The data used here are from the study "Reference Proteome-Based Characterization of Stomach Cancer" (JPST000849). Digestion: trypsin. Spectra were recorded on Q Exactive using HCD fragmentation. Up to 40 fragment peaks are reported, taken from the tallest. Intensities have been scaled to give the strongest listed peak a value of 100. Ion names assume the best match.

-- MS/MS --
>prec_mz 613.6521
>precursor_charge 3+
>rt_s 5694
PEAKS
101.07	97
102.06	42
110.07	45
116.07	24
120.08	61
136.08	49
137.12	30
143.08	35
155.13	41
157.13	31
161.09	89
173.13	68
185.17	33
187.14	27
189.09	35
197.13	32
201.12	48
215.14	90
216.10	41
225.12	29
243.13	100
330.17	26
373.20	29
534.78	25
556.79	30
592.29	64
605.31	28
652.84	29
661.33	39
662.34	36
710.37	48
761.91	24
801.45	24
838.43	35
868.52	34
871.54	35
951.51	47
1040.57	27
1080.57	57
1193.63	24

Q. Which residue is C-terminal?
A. Lysine [K].

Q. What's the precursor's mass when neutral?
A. Using (m/z − 1.00728) × 3, the mass is 1837.934 Da.

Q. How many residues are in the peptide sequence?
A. Its length is 16 residues.

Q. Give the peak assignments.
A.
mz,ion
155.13,y(1)
373.20,y(3)
710.37,y(6)
838.43,y(7)
951.51,y(8)
1080.57,y(9)
1193.63,y(10)
761.91,y(13)²⁺
189.09,b(2)
137.12,y(1)-H2O
652.84,y(11)-H2O²⁺
161.09,a(2)
330.17,int SLE
101.07,imm. Q
102.06,imm. E
110.07,imm. H

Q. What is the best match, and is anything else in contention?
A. TSQSLEIELQSHLSMK(+8)
Probability correct: 99%

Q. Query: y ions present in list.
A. y1, y3, y6, y7, y8, y9, y10 and y13.

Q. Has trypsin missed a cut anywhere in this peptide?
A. It has none.

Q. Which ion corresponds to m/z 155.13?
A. The ion observed at m/z 155.13 is y(1). It represents the last residue (K), charge 1+.